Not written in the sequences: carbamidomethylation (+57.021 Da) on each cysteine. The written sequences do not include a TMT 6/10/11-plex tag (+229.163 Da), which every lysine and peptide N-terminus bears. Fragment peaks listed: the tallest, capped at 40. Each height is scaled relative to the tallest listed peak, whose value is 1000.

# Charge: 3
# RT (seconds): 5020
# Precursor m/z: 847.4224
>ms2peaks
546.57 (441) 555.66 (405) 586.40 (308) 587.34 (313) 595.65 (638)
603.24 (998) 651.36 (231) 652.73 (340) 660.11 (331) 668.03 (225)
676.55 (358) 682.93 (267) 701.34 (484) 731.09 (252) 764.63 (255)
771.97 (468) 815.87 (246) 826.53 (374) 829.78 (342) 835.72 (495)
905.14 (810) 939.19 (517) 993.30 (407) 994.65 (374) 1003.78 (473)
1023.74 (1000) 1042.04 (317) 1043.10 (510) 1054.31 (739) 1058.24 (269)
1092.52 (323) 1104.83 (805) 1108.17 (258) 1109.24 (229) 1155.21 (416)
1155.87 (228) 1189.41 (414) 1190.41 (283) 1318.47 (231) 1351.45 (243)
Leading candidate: DGVM[+15.9949]EMNSIEPAKETTTNV, probability 0.55; else DGVMEM[+15.9949]NSIEPAKETTTNV, probability 0.45
Positional isomers that this scan does not fully resolve.
Protein: Solute carrier family 2, facilitated glucose transporter member 3 (SLC2A3, P11169); Residues: 478-496
Peaks accounted for (best match): y9++ (595.65), y10++ (660.11), b10++ (676.55), b13++ (939.19), b14++ (1003.78), b15++ (1054.31), y8+ (1092.52), b16++ (1104.83), b17++ (1155.21), y10+ (1318.47), b10+ (1351.45)

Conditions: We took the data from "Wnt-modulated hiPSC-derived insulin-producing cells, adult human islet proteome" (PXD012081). The origin of the sample is Homo sapiens. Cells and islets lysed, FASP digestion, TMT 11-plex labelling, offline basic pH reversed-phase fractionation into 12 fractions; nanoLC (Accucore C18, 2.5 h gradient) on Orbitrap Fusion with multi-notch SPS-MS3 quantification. The sample: run type: fraction series; material: hiPSC-derived pancreatic endocrine cells and adult pancreatic islets (mixed in TMT pool); extract: basic pH reversed-phase peptide fraction. The digestion used trypsin. These are CID spectra acquired on Orbitrap Fusion. Fragments were measured at unit resolution, so match them within 0.5 m/z.